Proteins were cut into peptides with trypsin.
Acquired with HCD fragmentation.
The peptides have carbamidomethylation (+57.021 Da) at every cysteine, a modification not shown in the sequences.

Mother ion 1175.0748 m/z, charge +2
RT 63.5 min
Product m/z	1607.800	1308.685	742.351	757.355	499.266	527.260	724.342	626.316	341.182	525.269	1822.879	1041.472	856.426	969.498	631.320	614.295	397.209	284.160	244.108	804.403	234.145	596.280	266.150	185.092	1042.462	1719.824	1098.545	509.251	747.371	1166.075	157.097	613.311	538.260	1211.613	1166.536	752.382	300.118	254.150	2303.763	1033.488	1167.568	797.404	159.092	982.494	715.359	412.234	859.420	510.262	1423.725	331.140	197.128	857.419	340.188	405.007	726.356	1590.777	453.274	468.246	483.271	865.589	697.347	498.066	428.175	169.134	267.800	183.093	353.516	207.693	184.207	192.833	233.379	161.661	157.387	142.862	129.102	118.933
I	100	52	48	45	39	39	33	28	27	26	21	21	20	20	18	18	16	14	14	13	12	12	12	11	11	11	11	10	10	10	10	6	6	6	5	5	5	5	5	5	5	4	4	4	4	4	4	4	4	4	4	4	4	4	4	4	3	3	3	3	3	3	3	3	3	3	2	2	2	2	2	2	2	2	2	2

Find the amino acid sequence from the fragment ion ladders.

Precursor neutral mass is 2348.135 Da (m/z 1175.0748, charge state 2+).

y-ion ladder, read starting at the C-terminus, from H2O plus a proton (19.018):
y2 234.145: +215.127 = a gap that could be K + S
y3 397.209: +163.064 = Y
y4 468.246: +71.037 = A
y5 525.269: +57.023 = G
y6 626.316: +101.047 = T
y7 757.355: +131.039 = M
y8 856.426: +99.071 = V
y9 969.498: +113.072 = L/I
y10 1098.545: +129.047 = E
y12 1308.685: +210.140 = a gap that could be L/I + P
y13 1423.725: +115.040 = D
y15 1607.800: +184.075 = a gap that could be P + S
y17 1822.879: +215.079 = a gap that could be N + T, or Q + S
From the last y ion to the intact peptide (MH+): 526.26 = an unread stretch

b ions: N-terminus first, starting mass one proton (1.007):
b2 185.092: +184.085 = a gap that could be P + S
b3 284.160: +99.068 = V
b4 341.182: +57.022 = G
b5 527.260: +186.078 = W
b6 614.295: +87.035 = S
b7 742.351: +128.056 = Q
b(n) 1041.472: +299.121 = an unread stretch

Partial sequence: [184.085 Da]VGWSQ[184.075 Da]D[210.140 Da]ELVMTGAY[215.127 Da]. Read L as L or I.

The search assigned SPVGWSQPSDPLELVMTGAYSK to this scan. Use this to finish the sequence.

The gap of 184.085 is SP, calculated 184.085.
The gap of 184.075 is PS, calculated 184.085.
The gap of 210.140 is PL, calculated 210.137.
The gap of 215.127 is SK, calculated 215.127.
Peptide mass: 2348.136 Da (calculated).

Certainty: very strong
Fragment annotation: 129.102 y1-H2O, 157.097 a2, 159.092 W immonium, 169.134 int. PV-CO, 185.092 b2, 197.128 int. PV, 234.145 y2, 244.108 int. GW, 254.150 int. PVG, 266.150 b3-H2O, 284.160 b3, 300.118 int. PSD, 331.140 int. GWS, 340.188 int. PLE, 341.182 b4, 397.209 y3, 428.175 int. QPSD, 453.274 int. PLEL, 468.246 y4, 499.266 a5, 509.251 b5-H2O, 525.269 y5, 527.260 b5, 596.280 b6-H2O, 614.295 b6, 626.316 y6, 724.342 b7-H2O, 742.351 b7, 747.371 y14-NH3++, 757.355 y7, 804.403 y15++, 856.426 y8, 859.420 y16-H2O++, 969.498 y9, 1033.488 y19++, 1041.472 b10, 1098.545 y10, 1166.075 prec-H2O++, 1308.685 y12, 1423.725 y13, 1590.777 y15-NH3, 1607.800 y15, 1822.879 y17